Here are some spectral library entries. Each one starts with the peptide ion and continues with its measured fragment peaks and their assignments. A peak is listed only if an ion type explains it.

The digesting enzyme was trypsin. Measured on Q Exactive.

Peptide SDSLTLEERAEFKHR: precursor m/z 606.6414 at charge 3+
x=120.081 y=10 (Imm-F)
x=158.092 y=8 (y1-17)
x=173.129 y=38 (SL-28 internal)
x=175.072 y=40 (a2)
x=175.119 y=89 (y1)
x=187.144 y=23 (LT-28 internal)
x=201.124 y=22 (SL internal)
x=203.066 y=75 (b2)
x=215.139 y=17 (LT internal)
x=272.088 y=46 (b3-18)
x=290.098 y=40 (b3)
x=312.181 y=14 (y2)
x=472.264 y=19 (y7^2)
x=528.274 y=10 (y8-17^2)
x=536.785 y=40 (y8^2)
x=587.341 y=20 (y4)
x=601.307 y=20 (y9^2)
x=657.849 y=38 (y10^2)
x=708.374 y=100 (y11^2)
x=756.403 y=8 (y12-17^2)
x=764.917 y=22 (y12^2)
x=787.425 y=17 (y6)
x=799.425 y=11 (y13-18^2)
x=808.430 y=48 (y13^2)
Certainty: 0.99

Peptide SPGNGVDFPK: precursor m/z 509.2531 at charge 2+
x=120.081 y=35 (Imm-F)
x=129.102 y=42 (y1-18)
x=130.086 y=14 (y1-17)
x=147.113 y=19 (y1)
x=155.081 y=15 (PG internal)
x=157.097 y=92 (a2)
x=185.092 y=40 (b2)
x=224.103 y=15 (b3-18)
x=226.154 y=32 (y2-18)
x=242.113 y=15 (b3)
x=244.165 y=100 (y2)
x=269.123 y=17 (PGN internal)
x=391.233 y=41 (y3)
x=396.151 y=13 (b5-17)
x=457.221 y=17 (y9-17^2)
x=465.734 y=20 (y9^2)
x=506.259 y=24 (y4)
x=662.352 y=30 (y6)
x=776.392 y=22 (y7)
x=833.414 y=69 (y8)
Certainty: 0.99

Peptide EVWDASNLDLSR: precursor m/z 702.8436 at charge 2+
x=159.092 y=85 (Imm-W)
x=175.119 y=43 (y1)
x=201.123 y=100 (a2)
x=229.118 y=43 (b2)
x=375.236 y=31 (y3)
x=490.263 y=13 (y4)
x=717.390 y=16 (y6)
x=804.422 y=34 (y7)
x=875.458 y=37 (y8)
x=990.486 y=34 (y9)
x=1176.570 y=19 (y10)
Certainty: 0.99